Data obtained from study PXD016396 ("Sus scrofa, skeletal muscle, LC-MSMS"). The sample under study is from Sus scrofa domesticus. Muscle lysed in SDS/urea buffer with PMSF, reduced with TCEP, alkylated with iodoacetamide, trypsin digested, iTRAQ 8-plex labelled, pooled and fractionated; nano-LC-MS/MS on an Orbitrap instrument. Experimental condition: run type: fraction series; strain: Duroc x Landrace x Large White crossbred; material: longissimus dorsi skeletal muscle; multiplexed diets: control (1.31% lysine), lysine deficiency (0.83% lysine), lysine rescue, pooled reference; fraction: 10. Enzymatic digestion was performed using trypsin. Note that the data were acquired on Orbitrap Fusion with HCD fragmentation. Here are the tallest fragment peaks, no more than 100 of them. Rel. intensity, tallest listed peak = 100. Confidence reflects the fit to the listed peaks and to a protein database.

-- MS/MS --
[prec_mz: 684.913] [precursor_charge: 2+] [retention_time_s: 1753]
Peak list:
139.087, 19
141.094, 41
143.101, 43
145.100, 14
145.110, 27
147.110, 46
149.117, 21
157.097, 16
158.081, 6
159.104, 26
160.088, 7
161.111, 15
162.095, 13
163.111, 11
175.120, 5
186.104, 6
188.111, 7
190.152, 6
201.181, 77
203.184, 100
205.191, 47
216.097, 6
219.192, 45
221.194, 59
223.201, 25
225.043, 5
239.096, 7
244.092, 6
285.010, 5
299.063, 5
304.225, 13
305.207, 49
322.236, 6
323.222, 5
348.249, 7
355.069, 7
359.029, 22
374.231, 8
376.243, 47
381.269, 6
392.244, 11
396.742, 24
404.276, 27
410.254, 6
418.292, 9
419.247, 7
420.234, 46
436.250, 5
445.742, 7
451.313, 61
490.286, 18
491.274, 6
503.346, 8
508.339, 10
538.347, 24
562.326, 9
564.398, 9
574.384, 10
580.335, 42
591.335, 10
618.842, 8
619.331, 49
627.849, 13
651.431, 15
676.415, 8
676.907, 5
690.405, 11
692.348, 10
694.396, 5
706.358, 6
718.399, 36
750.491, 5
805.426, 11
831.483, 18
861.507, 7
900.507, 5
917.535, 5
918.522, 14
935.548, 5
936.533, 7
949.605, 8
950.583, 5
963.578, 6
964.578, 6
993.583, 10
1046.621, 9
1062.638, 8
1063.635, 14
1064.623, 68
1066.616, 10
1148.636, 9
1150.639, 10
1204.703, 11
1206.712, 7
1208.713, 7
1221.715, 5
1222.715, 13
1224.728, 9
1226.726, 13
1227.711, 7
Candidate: [iTRAQ8plex]-ANEVISK[iTRAQ8plex]
Posterior probability: 98%
Alternatives: -
Monoisotopic mass: 1367.8234 Da
Observed mass: 1367.811 Da
Residues whose order the peaks leave open: none
Annotation: a1 348.249; b1 376.243; y1 451.313; b2 490.286; y2 538.347; a3 591.335; b3 619.331; y3 651.431; a4 690.405; b4 718.399; y4 750.491; b5 831.483; b6-H2O 900.507; b6 918.522; y6 993.583